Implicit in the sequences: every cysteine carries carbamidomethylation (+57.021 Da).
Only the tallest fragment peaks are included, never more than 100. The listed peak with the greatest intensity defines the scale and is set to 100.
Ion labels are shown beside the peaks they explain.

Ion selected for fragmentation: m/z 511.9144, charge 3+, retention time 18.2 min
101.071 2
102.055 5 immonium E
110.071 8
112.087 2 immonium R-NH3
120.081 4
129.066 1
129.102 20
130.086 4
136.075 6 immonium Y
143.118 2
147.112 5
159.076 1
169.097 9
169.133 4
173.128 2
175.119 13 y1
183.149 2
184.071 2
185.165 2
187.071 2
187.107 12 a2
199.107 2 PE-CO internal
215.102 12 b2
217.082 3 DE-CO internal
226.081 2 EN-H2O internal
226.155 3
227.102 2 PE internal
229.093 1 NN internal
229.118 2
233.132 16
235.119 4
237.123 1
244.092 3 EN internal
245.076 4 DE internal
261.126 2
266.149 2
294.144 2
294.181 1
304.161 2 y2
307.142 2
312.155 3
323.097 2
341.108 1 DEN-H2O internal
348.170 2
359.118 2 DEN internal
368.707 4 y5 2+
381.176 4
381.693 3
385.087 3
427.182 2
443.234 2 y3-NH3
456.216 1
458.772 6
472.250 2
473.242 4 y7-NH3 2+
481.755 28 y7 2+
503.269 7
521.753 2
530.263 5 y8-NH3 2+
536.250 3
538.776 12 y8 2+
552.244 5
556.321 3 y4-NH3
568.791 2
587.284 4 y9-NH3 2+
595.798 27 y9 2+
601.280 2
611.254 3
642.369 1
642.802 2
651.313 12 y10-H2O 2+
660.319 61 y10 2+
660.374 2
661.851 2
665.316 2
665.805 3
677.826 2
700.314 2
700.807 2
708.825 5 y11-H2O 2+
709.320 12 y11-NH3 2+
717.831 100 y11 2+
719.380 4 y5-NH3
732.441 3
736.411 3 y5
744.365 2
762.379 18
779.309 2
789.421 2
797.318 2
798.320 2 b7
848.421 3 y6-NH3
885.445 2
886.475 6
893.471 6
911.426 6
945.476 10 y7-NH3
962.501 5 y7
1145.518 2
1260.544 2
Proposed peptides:
* VDENNPEYLRER - 0.99
Intensity explained: 63%
Protein match: Alpha-adducin (ADD1, P35611)
Residues: 28-39
Organism: Homo sapiens
Observed mass: 1532.721 Da
Stretches of unproven order: P6-E7, Y8-R10

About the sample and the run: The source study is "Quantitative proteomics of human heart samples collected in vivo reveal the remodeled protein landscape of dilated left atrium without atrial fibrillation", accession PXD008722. This one is from Homo sapiens. Conditions of this sample: material: right atrium biopsy; clinical group: mitral valve regurgitation; fraction: 8. The proteins had been digested by trypsin. For these measurements the instrument was Q Exactive and fragmentation was done by HCD.